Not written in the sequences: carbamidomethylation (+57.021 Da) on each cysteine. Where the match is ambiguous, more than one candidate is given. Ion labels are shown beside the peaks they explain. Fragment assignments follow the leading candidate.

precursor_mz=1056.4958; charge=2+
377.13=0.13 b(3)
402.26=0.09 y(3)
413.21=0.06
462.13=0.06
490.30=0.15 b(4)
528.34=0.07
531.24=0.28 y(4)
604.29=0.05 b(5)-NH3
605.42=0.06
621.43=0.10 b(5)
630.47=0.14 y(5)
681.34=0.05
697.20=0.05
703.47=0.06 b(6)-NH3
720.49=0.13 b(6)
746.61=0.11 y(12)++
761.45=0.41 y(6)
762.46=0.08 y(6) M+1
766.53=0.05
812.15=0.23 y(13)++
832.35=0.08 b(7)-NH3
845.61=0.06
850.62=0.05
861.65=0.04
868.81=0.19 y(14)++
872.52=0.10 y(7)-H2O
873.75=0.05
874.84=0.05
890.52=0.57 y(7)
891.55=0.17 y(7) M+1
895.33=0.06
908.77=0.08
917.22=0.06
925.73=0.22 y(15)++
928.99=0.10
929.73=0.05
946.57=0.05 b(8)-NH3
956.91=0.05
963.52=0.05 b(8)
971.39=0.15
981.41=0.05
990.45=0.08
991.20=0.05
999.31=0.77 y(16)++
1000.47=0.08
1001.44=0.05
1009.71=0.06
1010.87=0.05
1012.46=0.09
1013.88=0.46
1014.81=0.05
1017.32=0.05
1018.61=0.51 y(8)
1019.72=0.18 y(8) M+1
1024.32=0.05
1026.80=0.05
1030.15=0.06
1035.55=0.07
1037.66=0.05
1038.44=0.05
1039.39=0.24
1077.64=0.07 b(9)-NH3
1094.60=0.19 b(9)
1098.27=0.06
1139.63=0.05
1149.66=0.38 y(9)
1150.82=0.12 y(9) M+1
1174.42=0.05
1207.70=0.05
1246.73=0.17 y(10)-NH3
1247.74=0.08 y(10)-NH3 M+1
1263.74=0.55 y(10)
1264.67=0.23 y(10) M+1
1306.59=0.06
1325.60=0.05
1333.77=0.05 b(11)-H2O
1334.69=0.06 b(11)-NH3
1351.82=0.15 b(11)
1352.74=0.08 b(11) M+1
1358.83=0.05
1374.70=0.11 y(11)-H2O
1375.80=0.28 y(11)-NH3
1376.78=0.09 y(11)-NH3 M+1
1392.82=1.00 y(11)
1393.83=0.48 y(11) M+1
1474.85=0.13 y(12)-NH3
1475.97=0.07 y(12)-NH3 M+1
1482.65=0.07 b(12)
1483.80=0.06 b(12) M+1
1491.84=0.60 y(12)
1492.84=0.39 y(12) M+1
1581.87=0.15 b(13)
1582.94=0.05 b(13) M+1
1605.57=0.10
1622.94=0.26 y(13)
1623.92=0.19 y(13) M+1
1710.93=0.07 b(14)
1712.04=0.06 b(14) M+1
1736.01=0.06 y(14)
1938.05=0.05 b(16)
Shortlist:
1. DFNLMVENMKEMVEQVR | 99%
Elemental formula: C89H146N24O29S3
Calculated monoisotopic mass: 2110.9850 Da
Error: -3.7 ppm
Bonds covered: 15 of 16

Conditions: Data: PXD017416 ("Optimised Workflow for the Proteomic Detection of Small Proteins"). Biological source: Bacillus subtilis subsp. subtilis str. 168. Peptides were generated by digestion with trypsin. Precursor fragmentation: CID. Fragment masses are of low resolution, good to about 0.5 m/z.